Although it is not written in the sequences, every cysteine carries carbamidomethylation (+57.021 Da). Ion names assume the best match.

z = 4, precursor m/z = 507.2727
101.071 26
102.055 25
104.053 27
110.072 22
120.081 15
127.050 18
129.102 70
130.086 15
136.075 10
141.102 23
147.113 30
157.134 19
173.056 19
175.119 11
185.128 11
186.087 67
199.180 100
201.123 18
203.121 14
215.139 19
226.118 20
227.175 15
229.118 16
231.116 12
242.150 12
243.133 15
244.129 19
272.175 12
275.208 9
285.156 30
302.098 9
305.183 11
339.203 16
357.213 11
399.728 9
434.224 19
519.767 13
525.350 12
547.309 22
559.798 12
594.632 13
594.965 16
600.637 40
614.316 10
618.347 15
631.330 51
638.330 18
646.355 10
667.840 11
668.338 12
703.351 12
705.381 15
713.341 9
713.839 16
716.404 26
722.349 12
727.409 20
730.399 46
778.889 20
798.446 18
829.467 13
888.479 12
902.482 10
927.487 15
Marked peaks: [(147.113, "y1+ +K"), (275.208, "y2+ +K"), (525.350, "y4+ +HL"), (727.409, "y6+ +SD"), (798.446, "y7+ +A"), (399.728, "y7++"), (927.487, "y8+ +E"), (722.349, "y12++"), (778.889, "y13++ +I"), (600.637, "y15+++ +DK"), (638.330, "y16+++ +I"), (227.175, "b2+ +LI"), (129.102, "y1-H2O+"), (130.086, "y1-NH3+"), (519.767, "y9-NH3++"), (713.341, "y12-H2O++"), (713.839, "y12-NH3++"), (199.180, "a2+"), (357.213, "internal-IDK"), (101.071, "imm. Q"), (102.055, "imm. E"), (104.053, "imm. M"), (110.072, "imm. H")]
Possible peptides:
- LIDKIQEMQEASDHLKK	99%
Modifications: none | Molecular formula: C87H148N24O29S | Theoretical neutral mass: 2025.0565 Da | Matched intensity: 43% | Source protein: Unconventional myosin-Vc (MYO5C, Q9NQX4) | Position in protein: 1278-1294 | Protein's organism: Homo sapiens

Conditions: The sample originates from Homo sapiens. Conditions of this sample: strain: HUVEC; material: endothelial cell lysate immunoprecipitate; method: nanoLC-MS/MS Q Exactive, label-free DDA. Protease: trypsin. Fragmented using HCD.